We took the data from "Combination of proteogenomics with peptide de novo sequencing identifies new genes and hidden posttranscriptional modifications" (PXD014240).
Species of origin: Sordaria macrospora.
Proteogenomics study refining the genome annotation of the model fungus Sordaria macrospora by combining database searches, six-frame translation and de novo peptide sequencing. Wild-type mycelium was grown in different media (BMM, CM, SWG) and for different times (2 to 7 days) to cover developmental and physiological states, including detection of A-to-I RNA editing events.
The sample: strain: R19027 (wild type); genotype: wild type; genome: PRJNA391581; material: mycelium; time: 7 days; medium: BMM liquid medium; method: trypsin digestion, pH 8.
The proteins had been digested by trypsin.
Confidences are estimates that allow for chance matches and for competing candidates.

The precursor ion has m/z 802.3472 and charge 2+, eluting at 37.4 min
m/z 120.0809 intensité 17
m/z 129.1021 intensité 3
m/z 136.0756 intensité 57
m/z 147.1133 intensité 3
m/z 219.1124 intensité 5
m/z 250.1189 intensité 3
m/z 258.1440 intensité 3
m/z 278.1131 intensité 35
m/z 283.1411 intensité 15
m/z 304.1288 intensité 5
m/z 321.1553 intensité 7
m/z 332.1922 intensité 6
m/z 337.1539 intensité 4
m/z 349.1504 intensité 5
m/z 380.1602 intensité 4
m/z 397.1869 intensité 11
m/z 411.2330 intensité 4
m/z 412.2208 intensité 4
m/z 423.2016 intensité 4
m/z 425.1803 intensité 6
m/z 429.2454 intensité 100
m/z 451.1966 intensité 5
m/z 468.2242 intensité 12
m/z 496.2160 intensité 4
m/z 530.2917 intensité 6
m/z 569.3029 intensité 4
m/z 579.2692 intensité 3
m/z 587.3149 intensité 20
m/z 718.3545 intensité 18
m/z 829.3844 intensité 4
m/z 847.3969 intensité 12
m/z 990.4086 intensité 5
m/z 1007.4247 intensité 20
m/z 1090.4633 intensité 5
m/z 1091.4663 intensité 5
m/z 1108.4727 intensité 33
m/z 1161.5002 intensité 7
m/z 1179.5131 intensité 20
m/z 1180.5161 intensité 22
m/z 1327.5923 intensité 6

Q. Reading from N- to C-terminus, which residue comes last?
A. Lysine, symbol K.

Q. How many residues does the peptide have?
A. Residues: 15.

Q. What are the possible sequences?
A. {"GGYFATC(+57.02)EMGTPGQK": "99%"}

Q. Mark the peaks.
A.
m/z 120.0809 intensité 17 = imm. F
m/z 129.1021 intensité 3 = y1-H2O
m/z 136.0756 intensité 57 = imm. Y
m/z 147.1133 intensité 3 = y1
m/z 219.1124 intensité 5 = int FA
m/z 250.1189 intensité 3 = a3
m/z 258.1440 intensité 3 = y2-NH3
m/z 278.1131 intensité 35 = b3
m/z 283.1411 intensité 15 = int PGQ
m/z 304.1288 intensité 5 = unassigned
m/z 321.1553 intensité 7 = unassigned
m/z 332.1922 intensité 6 = y3
m/z 337.1539 intensité 4 = unassigned
m/z 349.1504 intensité 5 = unassigned
m/z 380.1602 intensité 4 = unassigned
m/z 397.1869 intensité 11 = a4
m/z 411.2330 intensité 4 = y4-H2O
m/z 412.2208 intensité 4 = y4-NH3
m/z 423.2016 intensité 4 = unassigned
m/z 425.1803 intensité 6 = b4
m/z 429.2454 intensité 100 = y4
m/z 451.1966 intensité 5 = unassigned
m/z 468.2242 intensité 12 = a5
m/z 496.2160 intensité 4 = b5
m/z 530.2917 intensité 6 = y5
m/z 569.3029 intensité 4 = y6-H2O
m/z 579.2692 intensité 3 = unassigned
m/z 587.3149 intensité 20 = y6
m/z 718.3545 intensité 18 = y7
m/z 829.3844 intensité 4 = y8-H2O
m/z 847.3969 intensité 12 = y8
m/z 990.4086 intensité 5 = y9-NH3
m/z 1007.4247 intensité 20 = y9
m/z 1090.4633 intensité 5 = y10-H2O
m/z 1091.4663 intensité 5 = y10-H2O M+1
m/z 1108.4727 intensité 33 = y10
m/z 1161.5002 intensité 7 = y11-H2O
m/z 1179.5131 intensité 20 = y11
m/z 1180.5161 intensité 22 = y11 M+1
m/z 1327.5923 intensité 6 = unassigned

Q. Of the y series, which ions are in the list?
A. y1, y3, y4, y5, y6, y7, y8, y9, y10 and y11.

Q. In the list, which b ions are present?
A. b3, b4 and b5.

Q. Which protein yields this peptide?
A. Probable aspartic-type endopeptidase OPSB (SMACR_00494, A0A8S8ZWZ0), residues 66 to 80.

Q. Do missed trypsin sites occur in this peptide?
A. Zero.